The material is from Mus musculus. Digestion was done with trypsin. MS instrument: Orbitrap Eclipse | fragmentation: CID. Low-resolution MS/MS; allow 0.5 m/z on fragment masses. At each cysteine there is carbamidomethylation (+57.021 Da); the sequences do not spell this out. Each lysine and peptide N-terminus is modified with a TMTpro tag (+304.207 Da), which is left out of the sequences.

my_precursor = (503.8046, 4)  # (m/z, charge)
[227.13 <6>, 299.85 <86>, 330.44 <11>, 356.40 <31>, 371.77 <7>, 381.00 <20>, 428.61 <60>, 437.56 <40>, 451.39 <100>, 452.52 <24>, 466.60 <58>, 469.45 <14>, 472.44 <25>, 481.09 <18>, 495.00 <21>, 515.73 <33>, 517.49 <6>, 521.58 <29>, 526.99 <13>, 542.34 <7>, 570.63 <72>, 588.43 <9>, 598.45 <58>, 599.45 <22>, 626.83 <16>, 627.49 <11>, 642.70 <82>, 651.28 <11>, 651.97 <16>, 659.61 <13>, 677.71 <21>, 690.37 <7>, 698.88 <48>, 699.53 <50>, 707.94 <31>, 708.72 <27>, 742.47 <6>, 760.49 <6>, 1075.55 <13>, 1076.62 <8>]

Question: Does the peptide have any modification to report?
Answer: None.

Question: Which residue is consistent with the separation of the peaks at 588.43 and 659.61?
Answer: Taking the difference yields 71.18, in agreement with alanine (A), residue mass 71.04.

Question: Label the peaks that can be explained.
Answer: 299.85 is y2++, 330.44 is b4++, 356.40 is y3++, 381.00 is b5++, 428.61 is b6-H2O++, 437.56 is b6++, 451.39 is y1, 452.52 is y1 M+1, 469.45 is y5++, 481.09 is b7++, 517.49 is b2, 526.99 is y6++, 570.63 is y7++, 588.43 is b3, 598.45 is y2, 599.45 is y2 M+1, 626.83 is y8++, 642.70 is b10-H2O++, 651.28 is b10++, 659.61 is b4, 677.71 is y9++, 698.88 is b11-H2O++, 707.94 is b11++, 742.47 is b5-H2O, 760.49 is b5, 1075.55 is b8, 1076.62 is b8 M+1

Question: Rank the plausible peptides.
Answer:
1. IVAATLSDPELFK (0.99)

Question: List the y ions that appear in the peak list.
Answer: y1, y2, y3, y5, y6, y7, y8 and y9.

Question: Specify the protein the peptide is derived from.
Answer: Aspartate aminotransferase, cytoplasmic (Got1, P05201), residues 306 to 318.

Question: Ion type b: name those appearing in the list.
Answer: b2, b3, b4, b5, b6, b7, b8, b10 and b11.

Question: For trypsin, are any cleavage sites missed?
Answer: Zero.